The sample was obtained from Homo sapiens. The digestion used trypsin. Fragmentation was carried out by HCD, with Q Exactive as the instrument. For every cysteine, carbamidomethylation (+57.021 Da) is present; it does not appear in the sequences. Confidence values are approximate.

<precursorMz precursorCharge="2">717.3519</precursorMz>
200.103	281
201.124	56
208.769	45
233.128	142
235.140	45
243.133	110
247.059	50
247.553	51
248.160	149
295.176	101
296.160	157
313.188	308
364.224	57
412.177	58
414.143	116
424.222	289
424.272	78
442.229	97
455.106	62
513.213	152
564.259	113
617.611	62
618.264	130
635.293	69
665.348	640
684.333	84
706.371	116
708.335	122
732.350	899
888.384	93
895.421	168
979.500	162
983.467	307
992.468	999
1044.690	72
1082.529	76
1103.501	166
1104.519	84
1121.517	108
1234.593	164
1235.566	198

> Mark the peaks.
564.259 is y5, 635.293 is y6, 732.350 is y7, 895.421 is y8, 992.468 is y9, 1121.517 is y10, 1234.593 is y11, 200.103 is b2, 313.188 is b3, 442.229 is b4, 618.264 is y6-NH3, 1103.501 is y10-H2O, 295.176 is b3-H2O, 296.160 is b3-NH3, 424.222 is b4-H2O, 684.333 is b6-H2O, 708.335 is precursor-H2O²⁺, 243.133 is internal-LE

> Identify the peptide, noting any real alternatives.
  QALEPYPANESSK: confident, 99%

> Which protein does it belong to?
mRNA cap guanine-N(7) methyltransferase (RNMT, O43148), residues 416 to 428.

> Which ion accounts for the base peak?
Ion y9 is the peak at m/z 992.468: the last 9 residues (PYPANESSK), charge 1+.